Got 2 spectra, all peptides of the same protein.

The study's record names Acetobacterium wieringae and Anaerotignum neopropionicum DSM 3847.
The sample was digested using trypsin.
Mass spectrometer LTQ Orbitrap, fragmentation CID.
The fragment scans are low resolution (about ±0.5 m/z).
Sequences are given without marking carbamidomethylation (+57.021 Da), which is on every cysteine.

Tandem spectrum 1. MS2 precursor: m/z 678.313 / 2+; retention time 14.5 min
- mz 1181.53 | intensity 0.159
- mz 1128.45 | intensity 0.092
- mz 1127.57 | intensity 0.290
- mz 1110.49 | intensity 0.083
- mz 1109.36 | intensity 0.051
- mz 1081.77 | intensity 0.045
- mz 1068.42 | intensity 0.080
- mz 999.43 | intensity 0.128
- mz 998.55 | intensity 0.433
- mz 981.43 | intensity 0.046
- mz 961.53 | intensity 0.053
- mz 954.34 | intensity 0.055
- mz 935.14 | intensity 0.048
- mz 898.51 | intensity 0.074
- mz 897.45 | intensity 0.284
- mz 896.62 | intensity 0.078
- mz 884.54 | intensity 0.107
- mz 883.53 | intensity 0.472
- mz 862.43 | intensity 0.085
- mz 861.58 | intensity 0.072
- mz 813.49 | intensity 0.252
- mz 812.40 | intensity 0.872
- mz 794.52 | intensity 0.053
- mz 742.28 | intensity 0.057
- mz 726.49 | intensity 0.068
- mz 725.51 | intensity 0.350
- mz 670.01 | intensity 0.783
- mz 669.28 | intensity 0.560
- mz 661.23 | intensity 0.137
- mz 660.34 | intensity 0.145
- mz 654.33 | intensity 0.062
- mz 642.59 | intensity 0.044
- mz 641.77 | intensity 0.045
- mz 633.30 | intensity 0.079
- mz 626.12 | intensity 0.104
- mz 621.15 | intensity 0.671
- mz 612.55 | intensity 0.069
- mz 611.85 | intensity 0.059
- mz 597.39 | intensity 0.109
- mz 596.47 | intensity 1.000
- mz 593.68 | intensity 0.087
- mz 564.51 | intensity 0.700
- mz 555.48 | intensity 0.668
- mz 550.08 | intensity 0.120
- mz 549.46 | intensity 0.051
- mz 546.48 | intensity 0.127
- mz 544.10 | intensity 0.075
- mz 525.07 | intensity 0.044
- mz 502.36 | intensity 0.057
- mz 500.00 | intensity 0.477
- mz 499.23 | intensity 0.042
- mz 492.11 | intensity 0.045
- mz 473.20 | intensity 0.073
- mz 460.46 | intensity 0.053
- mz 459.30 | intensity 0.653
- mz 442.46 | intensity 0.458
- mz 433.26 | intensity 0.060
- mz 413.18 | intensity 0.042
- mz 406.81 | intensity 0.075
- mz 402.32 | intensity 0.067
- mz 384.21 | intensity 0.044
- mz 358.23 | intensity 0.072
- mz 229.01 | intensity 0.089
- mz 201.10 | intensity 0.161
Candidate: DIEDASEHGNLR (confident, 99%)
Explained peaks: [(201.10, "a2"), (358.23, "b3"), (384.21, "y3-H2O"), (402.32, "y3"), (406.81, "y7(2+)"), (442.46, "y8(2+)"), (459.30, "y4"), (460.46, "y4+i"), (473.20, "b4"), (500.00, "y9(2+)"), (555.48, "y10-H2O(2+)"), (564.51, "y10(2+)"), (596.47, "y5"), (597.39, "y5+i"), (621.15, "y11(2+)"), (669.28, "p-H2O(2+)"), (725.51, "y6"), (726.49, "y6+i"), (742.28, "b7-H2O"), (794.52, "y7-H2O"), (812.40, "y7"), (813.49, "y7+i"), (883.53, "y8"), (884.54, "y8+i"), (897.45, "b8"), (898.51, "b8+i"), (954.34, "b9"), (981.43, "y9-NH3"), (998.55, "y9"), (999.43, "y9+i"), (1068.42, "b10"), (1110.49, "y10-NH3"), (1127.57, "y10"), (1128.45, "y10+i"), (1181.53, "b11")]

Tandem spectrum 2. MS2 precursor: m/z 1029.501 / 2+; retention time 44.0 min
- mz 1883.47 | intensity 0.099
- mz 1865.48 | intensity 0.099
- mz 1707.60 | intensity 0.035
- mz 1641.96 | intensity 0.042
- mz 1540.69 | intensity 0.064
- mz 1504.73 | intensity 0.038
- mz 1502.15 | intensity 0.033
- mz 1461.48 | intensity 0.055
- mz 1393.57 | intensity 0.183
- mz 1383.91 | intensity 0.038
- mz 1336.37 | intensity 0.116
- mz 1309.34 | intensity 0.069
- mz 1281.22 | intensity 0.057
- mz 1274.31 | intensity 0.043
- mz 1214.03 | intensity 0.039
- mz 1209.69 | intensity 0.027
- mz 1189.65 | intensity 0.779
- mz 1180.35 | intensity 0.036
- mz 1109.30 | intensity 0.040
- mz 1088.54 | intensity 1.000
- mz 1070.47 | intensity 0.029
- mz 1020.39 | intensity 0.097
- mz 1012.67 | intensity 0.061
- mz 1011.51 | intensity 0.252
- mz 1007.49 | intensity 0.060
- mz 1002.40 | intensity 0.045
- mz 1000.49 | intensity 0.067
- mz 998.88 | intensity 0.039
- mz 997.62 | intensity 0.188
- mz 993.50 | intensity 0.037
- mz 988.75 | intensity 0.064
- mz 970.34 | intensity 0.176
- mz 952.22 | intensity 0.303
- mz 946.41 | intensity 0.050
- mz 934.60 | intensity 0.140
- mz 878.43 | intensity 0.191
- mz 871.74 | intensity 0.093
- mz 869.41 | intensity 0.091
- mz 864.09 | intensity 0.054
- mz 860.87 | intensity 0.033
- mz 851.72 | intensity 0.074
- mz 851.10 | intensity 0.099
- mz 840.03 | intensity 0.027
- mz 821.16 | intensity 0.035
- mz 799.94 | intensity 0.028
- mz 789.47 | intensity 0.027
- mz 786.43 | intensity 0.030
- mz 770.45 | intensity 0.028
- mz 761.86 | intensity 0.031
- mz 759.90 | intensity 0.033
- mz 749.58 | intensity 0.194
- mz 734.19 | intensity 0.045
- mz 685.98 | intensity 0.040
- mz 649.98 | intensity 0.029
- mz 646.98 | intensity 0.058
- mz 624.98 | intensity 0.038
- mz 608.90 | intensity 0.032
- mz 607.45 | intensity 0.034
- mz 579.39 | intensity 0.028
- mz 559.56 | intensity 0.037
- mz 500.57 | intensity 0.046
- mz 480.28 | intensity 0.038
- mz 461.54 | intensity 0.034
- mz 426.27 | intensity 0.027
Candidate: SIDTTM(ox)GFTPLEGLVM(ox)GTR (confident, 99%)
Explained peaks: [(480.28, "y4"), (579.39, "y5"), (749.58, "y7"), (851.10, "b8-H2O"), (869.41, "b8"), (871.74, "y16(2+)"), (878.43, "y8"), (952.22, "b9-H2O"), (970.34, "b9"), (1020.39, "p-H2O(2+)"), (1070.47, "y10-H2O"), (1088.54, "y10"), (1180.35, "b11"), (1189.65, "y11"), (1336.37, "y12"), (1393.57, "y13"), (1540.69, "y14"), (1707.60, "b16-H2O")]

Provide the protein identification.
Acetate kinase (ackA, A0A136WBA6, Anaerotignum neopropionicum).

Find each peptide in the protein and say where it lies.
SIDTTMGFTPLEGLVMGTR (223-241), DIEDASEHGNLR (286-297).

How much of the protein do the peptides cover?
31 of 398 residues covered (8%).